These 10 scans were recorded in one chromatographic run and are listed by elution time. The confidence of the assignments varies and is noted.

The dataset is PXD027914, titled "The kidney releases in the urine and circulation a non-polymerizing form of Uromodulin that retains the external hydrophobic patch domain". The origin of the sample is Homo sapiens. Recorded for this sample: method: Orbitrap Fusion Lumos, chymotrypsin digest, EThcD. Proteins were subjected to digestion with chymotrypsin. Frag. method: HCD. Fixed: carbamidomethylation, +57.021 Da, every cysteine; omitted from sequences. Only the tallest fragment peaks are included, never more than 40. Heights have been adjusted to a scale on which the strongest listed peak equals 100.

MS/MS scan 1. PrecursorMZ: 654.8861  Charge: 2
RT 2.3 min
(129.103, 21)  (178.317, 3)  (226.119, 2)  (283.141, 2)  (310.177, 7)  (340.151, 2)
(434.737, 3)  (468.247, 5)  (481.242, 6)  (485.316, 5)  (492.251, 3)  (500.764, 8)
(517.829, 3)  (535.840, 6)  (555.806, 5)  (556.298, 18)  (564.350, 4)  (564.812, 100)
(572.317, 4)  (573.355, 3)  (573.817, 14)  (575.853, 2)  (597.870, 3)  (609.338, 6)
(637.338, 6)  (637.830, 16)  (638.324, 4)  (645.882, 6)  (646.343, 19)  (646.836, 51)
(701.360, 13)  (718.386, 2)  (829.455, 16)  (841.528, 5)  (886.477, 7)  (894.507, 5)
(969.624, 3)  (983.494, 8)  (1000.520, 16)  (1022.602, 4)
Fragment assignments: 340.151 [y3 +TGY] | 468.247 [y4 +K] | 894.507 [y8] | 1022.602 [y9 +K] | 575.853 [y10²⁺ +K] | 841.528 [b8] | 969.624 [b9 +K] | 485.316 [b9²⁺] | 535.840 [b10²⁺ +T] | 564.350 [b11²⁺ +G] | 645.882 [parent-H2O²⁺]
Leading candidate: TGKKNAKIKTGY, 90%
Formula: C58H101N17O17; Explained intensity: 11%; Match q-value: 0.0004; From protein: Non-selective voltage-gated ion channel VDAC1 (VDAC1, P21796); Measured neutral mass: 1307.758 Da; Order taken from the database: T1-G2, N5-I8

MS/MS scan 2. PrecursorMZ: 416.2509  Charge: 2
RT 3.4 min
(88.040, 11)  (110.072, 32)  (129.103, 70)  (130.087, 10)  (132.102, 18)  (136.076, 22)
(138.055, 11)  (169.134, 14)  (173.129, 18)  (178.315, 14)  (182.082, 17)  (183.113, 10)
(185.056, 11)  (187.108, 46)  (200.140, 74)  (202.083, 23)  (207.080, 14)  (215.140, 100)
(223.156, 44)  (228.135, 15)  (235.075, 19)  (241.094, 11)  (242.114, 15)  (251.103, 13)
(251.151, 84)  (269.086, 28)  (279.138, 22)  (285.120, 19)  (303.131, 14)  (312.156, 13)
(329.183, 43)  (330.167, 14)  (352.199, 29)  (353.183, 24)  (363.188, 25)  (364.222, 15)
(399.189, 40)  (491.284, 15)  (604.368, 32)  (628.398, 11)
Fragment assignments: 363.188 [y3 +KES] | 491.284 [y4 +K] | 604.368 [y5 +I] | 228.135 [b2 +NI] | 88.040 [y1-H2O] | 200.140 [a2]
Leading candidate: NIIKKES, 15% / NLLKTDK, 15% / other, 70%
Different peptides fit this precursor.
Measured neutral mass: 830.487 Da

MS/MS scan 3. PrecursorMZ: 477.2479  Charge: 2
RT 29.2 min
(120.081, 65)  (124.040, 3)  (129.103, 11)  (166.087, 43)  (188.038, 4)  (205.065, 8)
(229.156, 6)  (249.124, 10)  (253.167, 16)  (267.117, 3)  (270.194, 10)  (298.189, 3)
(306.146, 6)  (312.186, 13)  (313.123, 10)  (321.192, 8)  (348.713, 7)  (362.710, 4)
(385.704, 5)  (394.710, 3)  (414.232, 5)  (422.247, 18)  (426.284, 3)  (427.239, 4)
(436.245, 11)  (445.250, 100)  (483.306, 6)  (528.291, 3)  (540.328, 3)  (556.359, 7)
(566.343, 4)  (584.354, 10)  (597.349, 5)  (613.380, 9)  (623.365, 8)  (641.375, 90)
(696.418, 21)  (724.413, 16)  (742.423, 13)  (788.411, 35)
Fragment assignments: 166.087 [y1 +F] | 313.123 [y2 +M(+15.99)] | 270.194 [b2 +IR] | 426.284 [b4 +VG] | 483.306 [b5 +G] | 584.354 [b6 +T] | 641.375 [b7 +G] | 321.192 [b7²⁺] | 788.411 [b8 +M(+15.99)] | 394.710 [b8²⁺] | 249.124 [y2-CH4SO] | 306.146 [y3-CH4SO] | 253.167 [b2-NH3] | 566.343 [b6-H2O] | 623.365 [b7-H2O] | 312.186 [b7-H2O²⁺] | 724.413 [b8-CH4SO] | 385.704 [b8-H2O²⁺] | 556.359 [a6] | 613.380 [a7] | 445.250 [parent-CH4SO²⁺] | 205.065 [int GM(+15.99)] | 120.081 [imm F]
Leading candidate: IRVGGTGM(+15.99)F, 99%
Formula: C41H68N12O12S; Explained intensity: 79%; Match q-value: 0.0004; From protein: Uromodulin (UMOD, P07911); Measured neutral mass: 952.481 Da; Order taken from the database: I1-R2, V3-G4

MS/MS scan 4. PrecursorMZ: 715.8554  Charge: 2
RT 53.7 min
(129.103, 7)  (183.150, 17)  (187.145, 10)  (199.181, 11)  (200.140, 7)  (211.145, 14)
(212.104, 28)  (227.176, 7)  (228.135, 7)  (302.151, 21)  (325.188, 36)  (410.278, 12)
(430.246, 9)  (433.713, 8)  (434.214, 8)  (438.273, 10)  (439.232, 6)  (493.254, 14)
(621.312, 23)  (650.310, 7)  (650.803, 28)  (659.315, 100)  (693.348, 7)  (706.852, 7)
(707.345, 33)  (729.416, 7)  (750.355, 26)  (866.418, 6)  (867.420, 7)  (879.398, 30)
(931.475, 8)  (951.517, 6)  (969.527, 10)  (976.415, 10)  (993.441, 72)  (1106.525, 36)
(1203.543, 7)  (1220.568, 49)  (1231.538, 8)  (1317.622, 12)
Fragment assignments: 493.254 [y4] | 621.312 [y5 +Q] | 750.355 [y6 +E] | 879.398 [y7 +E] | 993.441 [y8 +N] | 1106.525 [y9 +L] | 1220.568 [y10 +N] | 1317.622 [y11 +P] | 659.315 [y11²⁺] | 211.145 [b2 +LP] | 325.188 [b3 +N] | 438.273 [b4 +L] | 976.415 [y8-NH3] | 1203.543 [y10-NH3] | 650.310 [y11-H2O²⁺] | 650.803 [y11-NH3²⁺] | 183.150 [a2] | 410.278 [a4] | 706.852 [parent-H2O²⁺] | 707.345 [parent-NH3²⁺] | 200.140 [int NL-CO] | 212.104 [int PN] | 228.135 [int NL] | 439.232 [int PNLN]
Leading candidate: LPNLNEEQRNGF, 99%
Formula: C61H95N19O21; Explained intensity: 81%; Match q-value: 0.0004; From protein: Immunoglobulin G-binding protein A (spa, P38507); Measured neutral mass: 1429.696 Da; Order taken from the database: R9-F12

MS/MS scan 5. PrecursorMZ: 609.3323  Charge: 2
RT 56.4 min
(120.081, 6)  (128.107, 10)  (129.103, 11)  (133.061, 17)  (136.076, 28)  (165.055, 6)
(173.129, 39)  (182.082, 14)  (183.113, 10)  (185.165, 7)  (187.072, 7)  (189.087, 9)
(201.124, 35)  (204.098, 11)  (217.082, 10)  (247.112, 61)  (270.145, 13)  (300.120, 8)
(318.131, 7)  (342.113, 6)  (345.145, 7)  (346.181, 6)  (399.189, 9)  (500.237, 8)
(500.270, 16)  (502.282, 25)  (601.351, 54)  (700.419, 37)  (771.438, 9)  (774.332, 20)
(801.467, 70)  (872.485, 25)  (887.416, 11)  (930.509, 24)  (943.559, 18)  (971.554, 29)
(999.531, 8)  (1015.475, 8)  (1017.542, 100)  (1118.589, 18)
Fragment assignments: 247.112 [y2 +PM] | 346.181 [y3 +V] | 502.282 [y4 +R] | 601.351 [y5 +V] | 700.419 [y6 +V] | 801.467 [y7 +T] | 930.509 [y8 +E] | 1017.542 [y9 +S] | 1118.589 [y10 +T] | 201.124 [b2 +VT] | 872.485 [b8] | 971.554 [b9 +V] | 999.531 [y9-H2O] | 500.270 [y9-H2O²⁺] | 183.113 [b2-H2O] | 270.145 [b3-H2O] | 399.189 [b4-H2O] | 500.237 [b5-H2O] | 173.129 [a2] | 943.559 [a9] | 189.087 [int TS] | 217.082 [int SE] | 300.120 [int TSE-H2O] | 318.131 [int TSE]
Leading candidate: VTSETVVRVPM, 99%
Formula: C52H92N14O17S; Explained intensity: 78%; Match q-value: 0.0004; From protein: Plasma serine protease inhibitor (SERPINA5, P05154); Measured neutral mass: 1216.650 Da; Order taken from the database: P10-M11

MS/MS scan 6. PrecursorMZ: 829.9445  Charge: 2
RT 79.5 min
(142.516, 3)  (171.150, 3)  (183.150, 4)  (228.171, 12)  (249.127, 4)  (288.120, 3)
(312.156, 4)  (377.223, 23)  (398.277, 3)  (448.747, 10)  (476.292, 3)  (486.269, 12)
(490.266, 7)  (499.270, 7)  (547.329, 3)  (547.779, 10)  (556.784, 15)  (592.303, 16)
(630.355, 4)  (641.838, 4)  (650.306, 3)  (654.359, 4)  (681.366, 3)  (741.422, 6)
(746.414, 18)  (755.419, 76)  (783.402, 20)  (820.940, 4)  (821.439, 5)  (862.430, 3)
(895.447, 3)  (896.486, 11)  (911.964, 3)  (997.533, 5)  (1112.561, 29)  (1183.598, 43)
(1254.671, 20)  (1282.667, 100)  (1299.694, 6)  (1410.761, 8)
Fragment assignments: 249.127 [y2 +VM] | 377.223 [y3 +K] | 476.292 [y4 +V] | 547.329 [y5 +A] | 486.269 [b4] | 654.359 [b6 +PA] | 783.402 [b7 +E] | 896.486 [b8 +L] | 448.747 [b8²⁺] | 997.533 [b9 +T] | 499.270 [b9²⁺] | 1112.561 [b10 +D] | 556.784 [b10²⁺] | 1183.598 [b11 +A] | 592.303 [b11²⁺] | 1282.667 [b12 +V] | 641.838 [b12²⁺] | 1410.761 [b13 +K] | 755.419 [b14²⁺ +V] | 490.266 [b9-H2O²⁺] | 547.779 [b10-H2O²⁺] | 746.414 [b14-H2O²⁺] | 1254.671 [a12] | 820.940 [parent-H2O²⁺] | 821.439 [parent-NH3²⁺] | 228.171 [int VK] | 288.120 [int TDA] | 398.277 [int AVKV]
Leading candidate: RLSEPAELTDAVKVM, 99%
Formula: C71H123N19O24S; Explained intensity: 91%; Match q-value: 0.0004; From protein: Prostate-specific antigen (KLK3, P07288); Measured neutral mass: 1657.874 Da; Order taken from the database: R1-E4, P5-A6

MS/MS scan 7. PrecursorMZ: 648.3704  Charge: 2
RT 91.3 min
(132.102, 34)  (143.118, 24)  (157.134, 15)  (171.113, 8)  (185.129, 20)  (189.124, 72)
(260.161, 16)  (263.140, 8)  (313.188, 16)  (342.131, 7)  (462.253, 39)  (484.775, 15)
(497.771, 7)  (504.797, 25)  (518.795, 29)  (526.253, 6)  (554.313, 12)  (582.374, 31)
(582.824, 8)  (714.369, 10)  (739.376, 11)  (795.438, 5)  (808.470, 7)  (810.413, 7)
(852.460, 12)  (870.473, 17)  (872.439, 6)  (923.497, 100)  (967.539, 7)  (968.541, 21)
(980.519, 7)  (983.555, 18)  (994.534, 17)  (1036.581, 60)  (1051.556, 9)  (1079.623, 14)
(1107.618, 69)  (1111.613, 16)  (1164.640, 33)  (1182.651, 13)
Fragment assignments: 132.102 [y1 +L] | 189.124 [y2 +G] | 260.161 [y3 +A] | 714.369 [y7] | 870.473 [y8 +R] | 983.555 [y9 +L] | 1111.613 [y10 +Q] | 1182.651 [y11 +A] | 185.129 [b2 +IA] | 313.188 [b3 +Q] | 582.374 [b5 +LR] | 808.470 [b7 +PE] | 923.497 [b8 +D] | 462.253 [b8²⁺] | 1036.581 [b9 +L] | 518.795 [b9²⁺] | 1107.618 [b10 +A] | 554.313 [b10²⁺] | 1164.640 [b11 +G] | 582.824 [b11²⁺] | 171.113 [y2-H2O] | 852.460 [y8-H2O] | 157.134 [a2] | 1079.623 [a10] | 342.131 [int PED] | 526.253 [int PEDLA]
Leading candidate: IAQLRPEDLAGL, 99%
Formula: C57H98N16O18; Explained intensity: 80%; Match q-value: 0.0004; From protein: Vasorin (VASN, Q6EMK4); Measured neutral mass: 1294.726 Da; Order taken from the database: P6-E7

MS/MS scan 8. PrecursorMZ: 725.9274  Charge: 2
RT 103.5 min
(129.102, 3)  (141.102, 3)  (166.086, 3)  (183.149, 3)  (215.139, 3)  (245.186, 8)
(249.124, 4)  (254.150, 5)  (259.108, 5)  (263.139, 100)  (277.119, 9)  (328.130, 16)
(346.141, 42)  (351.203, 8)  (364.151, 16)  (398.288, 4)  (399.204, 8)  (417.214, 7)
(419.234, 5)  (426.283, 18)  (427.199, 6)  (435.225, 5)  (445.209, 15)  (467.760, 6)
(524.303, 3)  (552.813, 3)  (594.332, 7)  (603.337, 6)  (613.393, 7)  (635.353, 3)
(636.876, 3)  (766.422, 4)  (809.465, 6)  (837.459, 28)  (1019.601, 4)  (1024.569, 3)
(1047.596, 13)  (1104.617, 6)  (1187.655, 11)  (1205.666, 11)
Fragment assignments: 245.186 [y2 +LL] | 613.393 [y6] | 1024.569 [y10] | 426.283 [b4] | 766.422 [b7 +PEN] | 837.459 [b8 +A] | 419.234 [b8²⁺] | 467.760 [b9²⁺ +P] | 1047.596 [b10 +I] | 524.303 [b10²⁺] | 1104.617 [b11 +G] | 552.813 [b11²⁺] | 1205.666 [b12 +T] | 603.337 [b12²⁺] | 635.353 [b6-NH3] | 1187.655 [b12-H2O] | 594.332 [b12-H2O²⁺] | 398.288 [a4] | 809.465 [a8] | 1019.601 [a10]
Leading candidate: RVGIPENAPIGTLL via the M+1 peak, 99%
Formula: C65H112N18O19; Explained intensity: 37%; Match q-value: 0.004; From protein: Protocadherin gamma-C5 (PCDHGC5, Q9Y5F6); Measured neutral mass: 1449.840 Da (M+1 peak); Order taken from the database: R1-I4, P5-N7

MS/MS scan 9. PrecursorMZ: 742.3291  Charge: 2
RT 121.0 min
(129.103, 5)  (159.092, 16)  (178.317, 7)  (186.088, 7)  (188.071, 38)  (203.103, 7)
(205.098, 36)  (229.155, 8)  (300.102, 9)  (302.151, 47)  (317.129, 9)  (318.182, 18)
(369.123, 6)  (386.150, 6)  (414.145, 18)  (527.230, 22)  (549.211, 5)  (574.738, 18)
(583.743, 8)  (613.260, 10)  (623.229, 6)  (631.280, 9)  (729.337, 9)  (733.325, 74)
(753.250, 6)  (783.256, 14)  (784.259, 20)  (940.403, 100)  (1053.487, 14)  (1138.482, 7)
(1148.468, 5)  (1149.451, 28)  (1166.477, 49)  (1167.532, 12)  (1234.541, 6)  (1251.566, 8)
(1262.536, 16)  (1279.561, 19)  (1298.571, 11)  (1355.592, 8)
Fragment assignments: 205.098 [y1 +W] | 318.182 [y2 +L] | 940.403 [y8] | 1053.487 [y9 +L] | 1167.532 [y10 +N] | 1298.571 [y11 +M] | 1355.592 [y12 +G] | 186.088 [b2 +QG] | 317.129 [b3 +M] | 1166.477 [b11] | 1279.561 [b12 +L] | 300.102 [b3-NH3] | 414.145 [b4-NH3] | 527.230 [b5-NH3] | 1148.468 [b11-H2O] | 1149.451 [b11-NH3] | 1262.536 [b12-NH3] | 1138.482 [a11] | 1251.566 [a12] | 733.325 [parent-H2O²⁺] | 623.229 [int PTE(+21.98)SGE] | 159.092 [imm W]
Leading candidate: QGMNLPTESGELW + a sodium ion in place of a proton (+21.982 Da) (site open), 90%
Measured neutral mass: 1482.644 Da

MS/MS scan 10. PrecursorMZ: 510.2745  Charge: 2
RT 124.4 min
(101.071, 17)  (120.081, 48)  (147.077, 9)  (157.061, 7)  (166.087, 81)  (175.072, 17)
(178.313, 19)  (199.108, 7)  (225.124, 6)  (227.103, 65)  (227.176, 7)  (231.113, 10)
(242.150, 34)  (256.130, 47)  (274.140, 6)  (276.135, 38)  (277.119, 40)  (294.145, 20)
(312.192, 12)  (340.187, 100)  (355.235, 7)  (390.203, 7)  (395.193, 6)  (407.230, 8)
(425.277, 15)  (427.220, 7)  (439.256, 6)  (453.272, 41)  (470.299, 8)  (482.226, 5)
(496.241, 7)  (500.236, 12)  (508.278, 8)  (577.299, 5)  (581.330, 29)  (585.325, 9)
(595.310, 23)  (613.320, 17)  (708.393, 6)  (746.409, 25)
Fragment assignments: 166.087 [y1 +F] | 294.145 [y2 +Q] | 407.230 [y3 +L] | 746.409 [y6 +PEI] | 175.072 [b2 +SS] | 274.140 [b3 +V] | 500.236 [b5 +PE] | 613.320 [b6 +I] | 276.135 [y2-H2O] | 277.119 [y2-NH3] | 390.203 [y3-NH3] | 157.061 [b2-H2O] | 256.130 [b3-H2O] | 482.226 [b5-H2O] | 595.310 [b6-H2O] | 708.393 [b7-H2O] | 147.077 [a2] | 585.325 [a6] | 199.108 [int PE-CO] | 227.103 [int PE] | 227.176 [int IL] | 242.150 [int LQ] | 340.187 [int PEI] | 355.235 [int ILQ] | 439.256 [int VPEI] | 453.272 [int PEIL] | 581.330 [int PEILQ] | 101.071 [imm Q] | 120.081 [imm F]
Leading candidate: SSVPEILQF, 99%
Formula: C47H74N10O15; Explained intensity: 88%; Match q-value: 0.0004; From protein: Lysosomal alpha-glucosidase (GAA, P10253); Measured neutral mass: 1018.534 Da; Order taken from the database: P4-E5